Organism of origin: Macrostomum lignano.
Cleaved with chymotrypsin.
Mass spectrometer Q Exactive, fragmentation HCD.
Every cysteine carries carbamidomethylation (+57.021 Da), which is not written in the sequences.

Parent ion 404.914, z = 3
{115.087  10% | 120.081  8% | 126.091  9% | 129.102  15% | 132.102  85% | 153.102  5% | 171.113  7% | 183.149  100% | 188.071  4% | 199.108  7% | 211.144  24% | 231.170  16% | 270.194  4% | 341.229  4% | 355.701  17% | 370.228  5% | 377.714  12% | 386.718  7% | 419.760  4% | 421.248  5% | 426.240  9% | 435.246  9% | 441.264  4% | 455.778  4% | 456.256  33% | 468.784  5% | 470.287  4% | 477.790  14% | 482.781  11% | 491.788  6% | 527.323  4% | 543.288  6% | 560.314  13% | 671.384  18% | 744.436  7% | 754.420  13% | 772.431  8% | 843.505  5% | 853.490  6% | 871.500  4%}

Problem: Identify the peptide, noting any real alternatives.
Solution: RLADSKTPIVL
Certainty: 0.99

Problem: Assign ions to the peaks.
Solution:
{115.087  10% [none] | 120.081  8% [none] | 126.091  9% [none] | 129.102  15% [none] | 132.102  85% [y1] | 153.102  5% [none] | 171.113  7% [int(TP-CO)] | 183.149  100% [int(PI-CO)] | 188.071  4% [none] | 199.108  7% [int(TP)] | 211.144  24% [int(PI)] | 231.170  16% [y2] | 270.194  4% [b2] | 341.229  4% [b3] | 355.701  17% [none] | 370.228  5% [none] | 377.714  12% [b7-H2O++] | 386.718  7% [b7++] | 419.760  4% [none] | 421.248  5% [none] | 426.240  9% [b8-H2O++] | 435.246  9% [b8++] | 441.264  4% [none] | 455.778  4% [none] | 456.256  33% [b4] | 468.784  5% [none] | 470.287  4% [none] | 477.790  14% [none] | 482.781  11% [b9-H2O++] | 491.788  6% [b9++] | 527.323  4% [none] | 543.288  6% [b5] | 560.314  13% [none] | 671.384  18% [b6] | 744.436  7% [a7] | 754.420  13% [b7-H2O] | 772.431  8% [b7] | 843.505  5% [none] | 853.490  6% [none] | 871.500  4% [none]}

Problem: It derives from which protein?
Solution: VWFD domain-containing protein (A0A1I8H5S9), residues 2243 to 2253 (other genes whose proteins hold it: 3).

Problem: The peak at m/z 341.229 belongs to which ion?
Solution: m/z 341.229 = b3; the first 3 residues (RLA), charge 1+.